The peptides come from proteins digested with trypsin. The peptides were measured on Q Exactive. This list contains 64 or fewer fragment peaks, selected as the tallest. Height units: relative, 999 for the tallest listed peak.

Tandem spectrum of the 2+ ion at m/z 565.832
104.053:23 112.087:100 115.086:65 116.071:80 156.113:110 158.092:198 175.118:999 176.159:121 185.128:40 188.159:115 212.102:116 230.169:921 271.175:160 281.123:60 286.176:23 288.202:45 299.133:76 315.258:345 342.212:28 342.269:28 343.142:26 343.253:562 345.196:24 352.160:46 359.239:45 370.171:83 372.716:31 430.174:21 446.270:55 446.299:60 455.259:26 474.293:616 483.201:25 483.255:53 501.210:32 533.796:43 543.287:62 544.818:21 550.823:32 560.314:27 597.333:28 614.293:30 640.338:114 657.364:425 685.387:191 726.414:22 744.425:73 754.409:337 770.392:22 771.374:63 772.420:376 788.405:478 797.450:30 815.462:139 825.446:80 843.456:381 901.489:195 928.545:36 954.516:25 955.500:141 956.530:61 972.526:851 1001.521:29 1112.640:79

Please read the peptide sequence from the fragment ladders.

The neutral mass calculated from the precursor m/z 565.832 and charge 2+ is 1129.649 Da.

y-ion series, C-terminus onward, starting at 19.018 (water plus a proton):
y1 175.118: +156.100 = R
y2 288.202: +113.084 = L/I
y3 359.239: +71.037 = A
y4 446.270: +87.031 = S
y5 560.314: +114.044 = N
y6 657.364: +97.050 = P
y7 788.405: +131.041 = M
The whole peptide (MH+) lies 342.25 above the last y ion, matching L/I with the terminal +229.16

Take a proton (1.007) as the start and read the b series from the N-terminus:
b1 343.253: +342.246 = L/I with the terminal +229.16
b2 474.293: +131.040 = M
b4 685.387: +211.094 = maybe N + P; order not shown
b5 772.420: +87.033 = S
b6 843.456: +71.036 = A
Going from the last b ion to the whole peptide (MH+ minus water): 269.19 = maybe L/I + R; order not shown

Peptide: (+229.16)-IMPNSALR | calculated mass: 1129.648 Da. The mass differences alone cannot distinguish L from I.

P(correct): 99%
Marked peaks:
Imm-M	104.053
Imm-R-17	112.087
y1-17	158.092
y1	175.118
int AL	185.128
int PN	212.102
intact tag	230.169
y2-17	271.175
int PNS-18	281.123
y2	288.202
int PNS	299.133
a1	315.258
y3-17	342.212
int MPN	343.142
b1	343.253
y3	359.239
int PNSA	370.171
int MPNS	430.174
y4	446.270
a2	446.299
b2	474.293
int PNSAL	483.255
y5-17	543.287
y5	560.314
y6-17	640.338
y6	657.364
b4	685.387
a5	744.425
b5-18	754.409
y7-18	770.392
y7-17	771.374
b5	772.420
y7	788.405
a6	815.462
b6-18	825.446
b6	843.456